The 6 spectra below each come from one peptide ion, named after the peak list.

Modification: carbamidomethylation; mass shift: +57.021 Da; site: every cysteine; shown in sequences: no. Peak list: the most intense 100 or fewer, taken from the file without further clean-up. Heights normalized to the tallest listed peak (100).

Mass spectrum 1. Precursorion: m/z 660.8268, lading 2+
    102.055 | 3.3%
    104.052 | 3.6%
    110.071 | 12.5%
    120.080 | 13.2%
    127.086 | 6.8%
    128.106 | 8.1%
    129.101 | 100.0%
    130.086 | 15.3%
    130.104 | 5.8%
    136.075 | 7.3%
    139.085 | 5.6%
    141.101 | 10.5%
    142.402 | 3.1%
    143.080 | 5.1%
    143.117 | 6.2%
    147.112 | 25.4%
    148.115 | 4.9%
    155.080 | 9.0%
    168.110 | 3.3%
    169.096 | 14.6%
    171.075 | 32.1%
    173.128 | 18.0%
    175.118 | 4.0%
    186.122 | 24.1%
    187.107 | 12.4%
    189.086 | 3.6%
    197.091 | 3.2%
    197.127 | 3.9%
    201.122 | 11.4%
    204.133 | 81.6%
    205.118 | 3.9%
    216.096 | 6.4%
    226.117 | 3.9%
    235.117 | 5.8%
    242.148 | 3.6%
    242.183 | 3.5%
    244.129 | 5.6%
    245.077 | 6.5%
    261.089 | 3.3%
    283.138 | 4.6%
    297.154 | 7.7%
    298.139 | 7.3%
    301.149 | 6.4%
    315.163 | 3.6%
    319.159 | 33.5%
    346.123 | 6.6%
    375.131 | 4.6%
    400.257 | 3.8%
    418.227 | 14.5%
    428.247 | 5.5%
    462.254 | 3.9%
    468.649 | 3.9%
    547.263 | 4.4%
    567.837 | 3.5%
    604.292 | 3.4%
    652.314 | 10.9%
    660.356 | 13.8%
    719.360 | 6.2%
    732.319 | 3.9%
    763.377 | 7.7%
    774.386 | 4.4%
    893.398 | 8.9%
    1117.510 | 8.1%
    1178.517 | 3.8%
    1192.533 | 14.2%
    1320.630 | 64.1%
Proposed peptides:
1. KGELTNMEVDGK, secure
Formula: C54H93N15O21S
Theoretical neutral mass: 1319.6391 Da
Bonds covered: 9 of 11
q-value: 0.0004
Explained peaks: 102.055 = immonium E | 104.052 = immonium M | 129.101 = y1-H2O+ | 130.086 = y1-NH3+ | 130.104 = y1-H2O+ isotope | 147.112 = y1+ | 148.115 = y1+ isotope | 168.110 = b2-H2O+ | 169.096 = b2-NH3+ | 186.122 = b2+ | 187.107 = y2-NH3+ | 204.133 = y2+ | 216.096 = internal TN | 261.089 = internal ME | 297.154 = b3-H2O+ | 298.139 = b3-NH3+ | 301.149 = y3-H2O+ | 315.163 = b3+ | 319.159 = y3+ | 375.131 = internal NME | 418.227 = y4+ | 428.247 = b4+ | 547.263 = y5+ | 652.314 = p-NH3++ | 893.398 = y8+ | 1117.510 = b10+ | 1192.533 = y11+ | 1320.630 = p+

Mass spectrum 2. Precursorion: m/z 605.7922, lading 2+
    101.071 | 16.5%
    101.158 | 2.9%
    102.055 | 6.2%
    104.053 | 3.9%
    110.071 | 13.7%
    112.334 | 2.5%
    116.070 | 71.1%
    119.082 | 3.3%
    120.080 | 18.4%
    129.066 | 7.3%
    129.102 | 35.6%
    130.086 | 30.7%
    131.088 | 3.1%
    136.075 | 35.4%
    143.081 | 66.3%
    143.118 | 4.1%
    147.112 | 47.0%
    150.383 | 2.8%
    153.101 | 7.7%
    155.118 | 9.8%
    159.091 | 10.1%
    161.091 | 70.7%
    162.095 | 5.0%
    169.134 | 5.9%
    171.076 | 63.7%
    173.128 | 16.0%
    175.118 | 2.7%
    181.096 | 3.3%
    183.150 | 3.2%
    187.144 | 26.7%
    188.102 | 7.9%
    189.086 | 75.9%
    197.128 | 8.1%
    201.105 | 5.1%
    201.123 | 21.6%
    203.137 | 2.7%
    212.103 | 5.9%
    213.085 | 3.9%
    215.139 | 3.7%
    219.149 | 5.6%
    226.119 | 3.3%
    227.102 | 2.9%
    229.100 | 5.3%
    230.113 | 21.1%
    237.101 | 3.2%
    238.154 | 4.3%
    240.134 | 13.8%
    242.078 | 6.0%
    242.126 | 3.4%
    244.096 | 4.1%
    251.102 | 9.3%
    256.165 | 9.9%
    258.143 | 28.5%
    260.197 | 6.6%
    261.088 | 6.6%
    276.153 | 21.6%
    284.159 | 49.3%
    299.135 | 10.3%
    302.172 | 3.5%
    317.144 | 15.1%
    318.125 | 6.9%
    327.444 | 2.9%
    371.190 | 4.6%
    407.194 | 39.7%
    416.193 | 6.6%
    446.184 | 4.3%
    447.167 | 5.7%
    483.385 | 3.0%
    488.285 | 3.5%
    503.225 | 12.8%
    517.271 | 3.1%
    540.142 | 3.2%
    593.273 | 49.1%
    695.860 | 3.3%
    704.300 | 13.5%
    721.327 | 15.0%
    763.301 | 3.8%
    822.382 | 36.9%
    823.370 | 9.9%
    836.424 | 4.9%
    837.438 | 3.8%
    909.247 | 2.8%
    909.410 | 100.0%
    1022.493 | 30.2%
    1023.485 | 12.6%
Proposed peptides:
1. STLSTQWMEK, secure
Formula: C52H83N13O18S
Theoretical neutral mass: 1209.5700 Da
Bonds covered: 8 of 9
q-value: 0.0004
Explained peaks: 101.071 = immonium Q | 102.055 = immonium E | 104.053 = immonium M | 129.102 = y1-H2O+ | 130.086 = y1-NH3+ | 131.088 = y1-NH3+ isotope | 147.112 = y1+ | 159.091 = immonium W | 161.091 = a2+ | 162.095 = a2+ isotope | 171.076 = b2-H2O+ | 173.128 = internal LS-CO | 187.144 = internal TL-CO | 189.086 = b2+ | 197.128 = internal TL-H2O | 201.123 = internal LS | 212.103 = internal TQ-H2O | 215.139 = internal TL | 230.113 = internal TQ | 258.143 = y2-H2O+ | 261.088 = internal ME | 276.153 = y2+ | 284.159 = b3-H2O+ | 299.135 = internal STQ-H2O | 302.172 = b3+ | 317.144 = internal STQ | 318.125 = internal WM | 371.190 = b4-H2O+ | 407.194 = y3+ | 416.193 = internal TQW | 446.184 = internal QWM | 447.167 = internal WME | 503.225 = internal STQW | 593.273 = y4+ | 704.300 = y5-NH3+ | 721.327 = y5+ | 822.382 = y6+ | 909.410 = y7+ | 1022.493 = y8+

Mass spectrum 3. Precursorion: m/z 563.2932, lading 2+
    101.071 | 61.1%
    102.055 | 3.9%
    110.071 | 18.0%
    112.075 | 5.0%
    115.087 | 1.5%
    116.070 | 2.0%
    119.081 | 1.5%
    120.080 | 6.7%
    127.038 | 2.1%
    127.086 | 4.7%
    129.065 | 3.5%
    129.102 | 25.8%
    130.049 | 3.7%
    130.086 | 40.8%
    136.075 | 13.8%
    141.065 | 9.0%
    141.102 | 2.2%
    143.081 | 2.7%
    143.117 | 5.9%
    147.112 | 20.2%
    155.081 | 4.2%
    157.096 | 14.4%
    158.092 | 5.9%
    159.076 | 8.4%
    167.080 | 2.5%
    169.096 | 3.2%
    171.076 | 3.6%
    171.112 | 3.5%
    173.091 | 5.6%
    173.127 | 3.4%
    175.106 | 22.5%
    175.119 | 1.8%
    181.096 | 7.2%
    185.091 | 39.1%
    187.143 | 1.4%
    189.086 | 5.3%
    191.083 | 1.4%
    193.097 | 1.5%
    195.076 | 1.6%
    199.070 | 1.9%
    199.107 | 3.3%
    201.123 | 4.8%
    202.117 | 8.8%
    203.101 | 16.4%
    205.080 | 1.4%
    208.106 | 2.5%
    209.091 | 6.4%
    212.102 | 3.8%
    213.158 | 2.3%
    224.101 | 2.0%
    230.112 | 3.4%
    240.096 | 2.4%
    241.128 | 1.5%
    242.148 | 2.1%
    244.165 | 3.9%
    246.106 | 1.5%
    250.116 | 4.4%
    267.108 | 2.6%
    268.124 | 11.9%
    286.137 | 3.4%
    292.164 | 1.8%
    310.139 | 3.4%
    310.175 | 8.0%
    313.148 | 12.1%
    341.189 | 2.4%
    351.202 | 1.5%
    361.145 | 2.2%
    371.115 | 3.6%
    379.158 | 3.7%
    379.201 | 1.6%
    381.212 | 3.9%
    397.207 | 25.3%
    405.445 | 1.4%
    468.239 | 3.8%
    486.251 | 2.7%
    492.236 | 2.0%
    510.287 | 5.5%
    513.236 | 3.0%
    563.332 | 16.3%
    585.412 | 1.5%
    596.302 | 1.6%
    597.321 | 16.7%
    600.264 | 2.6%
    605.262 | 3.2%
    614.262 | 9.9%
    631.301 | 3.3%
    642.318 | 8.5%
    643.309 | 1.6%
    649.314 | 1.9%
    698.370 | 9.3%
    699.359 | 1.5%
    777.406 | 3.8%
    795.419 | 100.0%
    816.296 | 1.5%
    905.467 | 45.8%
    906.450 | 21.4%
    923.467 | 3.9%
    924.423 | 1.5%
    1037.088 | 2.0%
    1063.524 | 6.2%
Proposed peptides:
1. TTQPTSLSYK, secure
Formula: C49H80N12O18
Theoretical neutral mass: 1124.5714 Da
Bonds covered: 8 of 9
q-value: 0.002
Explained peaks: 101.071 = immonium Q | 129.102 = y1-H2O+ | 130.086 = y1-NH3+ | 136.075 = immonium Y | 147.112 = y1+ | 171.076 = internal TS-H2O | 171.112 = internal PT-CO | 173.127 = internal SL-CO | 175.106 = a2+ | 181.096 = internal PT-H2O | 185.091 = b2-H2O+ | 189.086 = internal TS | 199.107 = internal PT | 201.123 = internal SL | 202.117 = internal TQ-CO | 203.101 = b2+ | 212.102 = internal TQ-H2O | 230.112 = internal TQ | 286.137 = internal PTS | 292.164 = y2-H2O+ | 310.175 = y2+ | 313.148 = b3-H2O+ | 397.207 = y3+ | 486.251 = internal PTSLS | 510.287 = y4+ | 597.321 = y5+ | 649.314 = internal PTSLSY | 698.370 = y6+ | 777.406 = y7-H2O+ | 795.419 = y7+ | 905.467 = y8-H2O+ | 906.450 = y8-NH3+ | 923.467 = y8+

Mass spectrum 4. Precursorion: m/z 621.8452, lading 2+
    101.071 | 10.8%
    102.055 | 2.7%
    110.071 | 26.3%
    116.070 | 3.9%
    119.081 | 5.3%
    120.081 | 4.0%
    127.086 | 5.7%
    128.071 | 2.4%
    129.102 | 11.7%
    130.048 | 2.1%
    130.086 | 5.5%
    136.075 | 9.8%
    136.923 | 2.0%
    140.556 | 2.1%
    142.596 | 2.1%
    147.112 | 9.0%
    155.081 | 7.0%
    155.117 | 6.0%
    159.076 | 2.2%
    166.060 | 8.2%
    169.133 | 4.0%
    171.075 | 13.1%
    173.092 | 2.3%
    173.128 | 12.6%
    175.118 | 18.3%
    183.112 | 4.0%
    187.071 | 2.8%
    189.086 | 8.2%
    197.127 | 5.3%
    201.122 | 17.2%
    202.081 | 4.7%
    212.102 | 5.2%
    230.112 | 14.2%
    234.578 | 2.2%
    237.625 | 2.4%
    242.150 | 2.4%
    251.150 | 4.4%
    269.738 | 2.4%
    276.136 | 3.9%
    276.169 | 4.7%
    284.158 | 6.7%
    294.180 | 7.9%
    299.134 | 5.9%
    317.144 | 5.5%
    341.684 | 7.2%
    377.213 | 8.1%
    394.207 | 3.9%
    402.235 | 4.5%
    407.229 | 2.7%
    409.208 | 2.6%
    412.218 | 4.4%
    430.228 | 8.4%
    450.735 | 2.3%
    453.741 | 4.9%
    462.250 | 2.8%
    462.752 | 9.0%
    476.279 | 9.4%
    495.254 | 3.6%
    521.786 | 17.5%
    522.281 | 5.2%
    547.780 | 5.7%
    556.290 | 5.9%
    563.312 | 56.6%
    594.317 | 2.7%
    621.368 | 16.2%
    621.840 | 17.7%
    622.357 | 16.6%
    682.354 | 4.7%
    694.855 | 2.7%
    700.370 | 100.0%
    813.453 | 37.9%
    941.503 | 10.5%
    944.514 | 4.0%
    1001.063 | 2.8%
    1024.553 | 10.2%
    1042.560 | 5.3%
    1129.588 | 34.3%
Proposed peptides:
1. ISTQLHSVTTR, secure
Formula: C52H91N17O18
Theoretical neutral mass: 1241.6728 Da
Bonds covered: 9 of 10
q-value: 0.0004
Explained peaks: 101.071 = immonium Q | 110.071 = immonium H | 171.075 = internal ST-H2O | 173.128 = a2+ | 175.118 = y1+ | 183.112 = b2-H2O+ | 189.086 = internal ST | 201.122 = b2+ | 212.102 = internal TQ-H2O | 230.112 = internal TQ | 242.150 = internal QL | 251.150 = internal LH | 284.158 = b3-H2O+ | 299.134 = internal STQ-H2O | 317.144 = internal STQ | 341.684 = y6-H2O++ | 377.213 = y3+ | 402.235 = a4+ | 407.229 = y7++ | 412.218 = b4-H2O+ | 430.228 = b4+ | 462.250 = y8-H2O++ | 476.279 = y4+ | 521.786 = y9++ | 556.290 = y10-H2O++ | 563.312 = y5+ | 621.840 = p++ | 682.354 = y6-H2O+ | 700.370 = y6+ | 813.453 = y7+ | 941.503 = y8+ | 1024.553 = y9-H2O+ | 1042.560 = y9+ | 1129.588 = y10+

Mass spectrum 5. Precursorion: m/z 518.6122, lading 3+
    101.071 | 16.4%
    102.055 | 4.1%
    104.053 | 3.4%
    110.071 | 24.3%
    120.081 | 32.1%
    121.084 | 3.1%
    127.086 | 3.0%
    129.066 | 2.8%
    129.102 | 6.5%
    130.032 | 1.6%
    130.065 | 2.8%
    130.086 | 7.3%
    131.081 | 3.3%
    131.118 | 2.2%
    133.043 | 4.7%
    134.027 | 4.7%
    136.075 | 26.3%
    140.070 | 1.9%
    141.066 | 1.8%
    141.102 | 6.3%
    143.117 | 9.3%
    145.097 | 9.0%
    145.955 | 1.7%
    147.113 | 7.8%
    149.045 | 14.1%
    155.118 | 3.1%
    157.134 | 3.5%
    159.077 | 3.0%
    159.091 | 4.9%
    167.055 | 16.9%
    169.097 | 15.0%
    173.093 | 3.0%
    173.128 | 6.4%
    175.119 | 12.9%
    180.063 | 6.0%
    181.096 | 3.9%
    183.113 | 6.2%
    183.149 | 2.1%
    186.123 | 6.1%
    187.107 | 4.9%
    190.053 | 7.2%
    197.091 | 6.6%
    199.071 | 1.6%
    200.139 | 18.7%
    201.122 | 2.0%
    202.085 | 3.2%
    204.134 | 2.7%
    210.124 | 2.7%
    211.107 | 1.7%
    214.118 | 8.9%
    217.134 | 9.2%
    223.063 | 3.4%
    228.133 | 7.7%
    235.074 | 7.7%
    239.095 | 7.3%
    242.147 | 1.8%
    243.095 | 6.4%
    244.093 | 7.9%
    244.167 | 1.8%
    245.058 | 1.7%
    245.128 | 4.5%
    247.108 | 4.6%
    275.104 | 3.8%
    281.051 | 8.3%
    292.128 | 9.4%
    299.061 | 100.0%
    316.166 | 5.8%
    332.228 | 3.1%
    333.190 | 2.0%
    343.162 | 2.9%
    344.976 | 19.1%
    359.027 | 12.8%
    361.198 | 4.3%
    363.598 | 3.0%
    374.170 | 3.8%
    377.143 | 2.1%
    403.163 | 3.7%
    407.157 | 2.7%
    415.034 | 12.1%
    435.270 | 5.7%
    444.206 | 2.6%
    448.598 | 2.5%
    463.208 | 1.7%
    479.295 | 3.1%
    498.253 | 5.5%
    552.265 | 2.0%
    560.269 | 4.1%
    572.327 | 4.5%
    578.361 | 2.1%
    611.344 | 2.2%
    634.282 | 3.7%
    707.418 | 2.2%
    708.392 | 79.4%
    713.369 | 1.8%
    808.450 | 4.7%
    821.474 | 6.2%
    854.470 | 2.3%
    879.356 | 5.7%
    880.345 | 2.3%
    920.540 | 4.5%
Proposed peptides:
1. VNEYQVIPLHWR, secure
Formula: C73H108N20O18
Theoretical neutral mass: 1552.8150 Da
Bonds covered: 9 of 11
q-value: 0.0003
Explained peaks: 101.071 = immonium Q | 102.055 = immonium E | 110.071 = immonium H | 136.075 = immonium Y | 159.091 = immonium W | 175.119 = y1+ | 186.123 = a2+ | 197.091 = b2-NH3+ | 214.118 = b2+ | 343.162 = b3+ | 361.198 = y2+ | 407.157 = internal NEY | 498.253 = y3+ | 611.344 = y4+ | 634.282 = b5+ | 708.392 = y5+ | 821.474 = y6+ | 920.540 = y7+

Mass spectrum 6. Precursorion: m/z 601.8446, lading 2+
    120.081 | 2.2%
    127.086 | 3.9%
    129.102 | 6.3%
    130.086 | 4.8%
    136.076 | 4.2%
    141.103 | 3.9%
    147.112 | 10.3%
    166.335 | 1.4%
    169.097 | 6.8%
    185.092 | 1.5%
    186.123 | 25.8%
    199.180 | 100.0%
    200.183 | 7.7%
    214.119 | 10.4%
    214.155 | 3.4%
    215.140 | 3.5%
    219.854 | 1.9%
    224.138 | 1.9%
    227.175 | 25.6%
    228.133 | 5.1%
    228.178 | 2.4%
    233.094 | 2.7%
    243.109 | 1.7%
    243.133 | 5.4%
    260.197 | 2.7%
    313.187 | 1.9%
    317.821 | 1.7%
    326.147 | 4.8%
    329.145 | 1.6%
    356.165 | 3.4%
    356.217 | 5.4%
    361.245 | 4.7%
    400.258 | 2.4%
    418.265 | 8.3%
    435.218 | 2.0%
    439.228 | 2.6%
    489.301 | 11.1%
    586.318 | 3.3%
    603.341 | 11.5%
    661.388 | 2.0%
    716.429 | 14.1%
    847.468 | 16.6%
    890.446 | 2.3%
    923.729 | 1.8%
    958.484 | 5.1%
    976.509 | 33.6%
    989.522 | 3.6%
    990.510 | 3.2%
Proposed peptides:
1. LIEMLNAGTLK, secure
Formula: C53H95N13O16S
Theoretical neutral mass: 1201.6740 Da
Bonds covered: 8 of 10
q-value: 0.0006
Explained peaks: 129.102 = y1-H2O+ | 130.086 = y1-NH3+ | 147.112 = y1+ | 199.180 = a2+ | 200.183 = a2+ isotope | 215.140 = internal TL | 227.175 = b2+ | 228.133 = internal LN | 228.178 = b2+ isotope | 243.109 = internal NAG | 243.133 = internal IE | 260.197 = y2+ | 356.217 = b3+ | 361.245 = y3+ | 400.258 = y4-H2O+ | 418.265 = y4+ | 489.301 = y5+ | 586.318 = y6-NH3+ | 716.429 = y7+ | 847.468 = y8+ | 976.509 = y9+

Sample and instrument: enzyme=trypsin. Instrument | Q Exactive. Multiply charged fragments may be listed at their singly charged m/z, since the data were charge-deconvoluted.